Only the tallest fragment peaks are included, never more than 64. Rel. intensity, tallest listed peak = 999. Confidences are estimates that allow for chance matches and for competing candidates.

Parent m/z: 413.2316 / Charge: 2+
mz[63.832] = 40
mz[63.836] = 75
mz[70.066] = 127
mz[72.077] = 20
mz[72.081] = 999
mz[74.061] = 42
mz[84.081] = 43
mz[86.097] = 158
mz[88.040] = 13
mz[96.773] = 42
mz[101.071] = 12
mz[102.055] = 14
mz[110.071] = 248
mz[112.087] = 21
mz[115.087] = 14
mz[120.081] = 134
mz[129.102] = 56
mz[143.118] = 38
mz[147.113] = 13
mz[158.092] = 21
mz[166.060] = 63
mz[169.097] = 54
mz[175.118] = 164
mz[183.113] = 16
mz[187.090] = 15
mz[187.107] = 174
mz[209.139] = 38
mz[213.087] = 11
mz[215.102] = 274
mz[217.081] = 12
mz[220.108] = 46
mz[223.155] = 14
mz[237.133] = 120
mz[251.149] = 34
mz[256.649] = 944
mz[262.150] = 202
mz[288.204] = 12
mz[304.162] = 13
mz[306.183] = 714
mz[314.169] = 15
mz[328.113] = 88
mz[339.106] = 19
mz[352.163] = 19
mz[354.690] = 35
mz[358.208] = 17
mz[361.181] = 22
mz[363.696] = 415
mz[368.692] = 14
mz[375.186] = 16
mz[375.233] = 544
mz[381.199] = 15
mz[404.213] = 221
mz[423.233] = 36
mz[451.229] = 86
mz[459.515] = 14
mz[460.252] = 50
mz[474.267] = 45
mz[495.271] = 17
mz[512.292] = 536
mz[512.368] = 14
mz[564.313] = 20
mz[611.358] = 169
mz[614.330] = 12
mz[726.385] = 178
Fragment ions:
72.081 immonium V
86.097 immonium L/I
88.040 immonium D
110.071 immonium H
112.087 immonium R-17
158.092 y1-17
175.118 y1
187.107 a2
209.139 internal VH-28
215.102 b2
223.155 internal HI-28
237.133 internal VH
251.149 internal HI
256.649 y4^2+
262.150 y2
306.183 y5^2+
314.169 b3
352.163 internal DVH
354.690 y6-18^2+
358.208 y3-17
363.696 y6^2+
375.233 y3
423.233 a4
451.229 b4
512.292 y4
564.313 b5
611.358 y5
726.385 y6
ID: VDVHISR
How sure: 99%
Alternatives: none in contention
Modifications: none; Chemical formula: C35H60N12O11; Calculated monoisotopic mass: 824.4505 Da; Precursor error: -2.2 ppm; Share of listed intensity explained: 81%; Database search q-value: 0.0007; Precursor neutral mass: 824.449 Da; Order not shown by the fragments: none

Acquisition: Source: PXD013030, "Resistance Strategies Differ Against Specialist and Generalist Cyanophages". Digestion of the proteins employed trypsin. Run on Q Exactive, fragmented with HCD.